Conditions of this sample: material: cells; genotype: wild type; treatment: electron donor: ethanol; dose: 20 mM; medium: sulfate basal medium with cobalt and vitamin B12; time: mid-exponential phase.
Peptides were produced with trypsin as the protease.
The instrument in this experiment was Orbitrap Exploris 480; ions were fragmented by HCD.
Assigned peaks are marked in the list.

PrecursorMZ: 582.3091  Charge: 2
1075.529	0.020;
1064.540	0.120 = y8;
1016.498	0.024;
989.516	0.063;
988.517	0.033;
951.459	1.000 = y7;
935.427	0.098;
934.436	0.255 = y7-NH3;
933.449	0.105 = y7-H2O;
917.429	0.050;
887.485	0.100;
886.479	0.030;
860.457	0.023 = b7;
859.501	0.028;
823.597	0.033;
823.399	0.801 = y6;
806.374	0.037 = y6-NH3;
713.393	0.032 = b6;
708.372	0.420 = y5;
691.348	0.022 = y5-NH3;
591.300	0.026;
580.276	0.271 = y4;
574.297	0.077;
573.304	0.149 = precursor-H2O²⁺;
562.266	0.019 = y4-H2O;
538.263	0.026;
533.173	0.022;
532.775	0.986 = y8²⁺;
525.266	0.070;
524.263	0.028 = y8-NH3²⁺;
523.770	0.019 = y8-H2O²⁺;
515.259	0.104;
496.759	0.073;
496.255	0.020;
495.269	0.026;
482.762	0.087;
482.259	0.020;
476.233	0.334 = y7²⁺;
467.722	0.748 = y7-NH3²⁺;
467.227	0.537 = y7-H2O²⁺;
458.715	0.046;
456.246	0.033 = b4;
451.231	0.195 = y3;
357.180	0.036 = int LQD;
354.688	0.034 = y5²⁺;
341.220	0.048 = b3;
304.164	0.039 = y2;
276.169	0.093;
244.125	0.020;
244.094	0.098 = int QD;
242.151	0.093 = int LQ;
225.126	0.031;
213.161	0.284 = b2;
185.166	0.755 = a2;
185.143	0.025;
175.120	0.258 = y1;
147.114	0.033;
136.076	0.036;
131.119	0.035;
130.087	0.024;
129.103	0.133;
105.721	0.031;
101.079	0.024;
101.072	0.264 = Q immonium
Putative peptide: VLQDKEFER (confidence 99%)
Modifications: none
Theoretical neutral mass: 1162.5982 Da
Error: +4.6 ppm
Matched intensity: 84%
Bond coverage: 8 of 8
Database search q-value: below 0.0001
From protein: Sigma-54-dependent Fis family transcriptional regulator (C3Y92_12255, A0A4P6HLD4)
Location: 313-321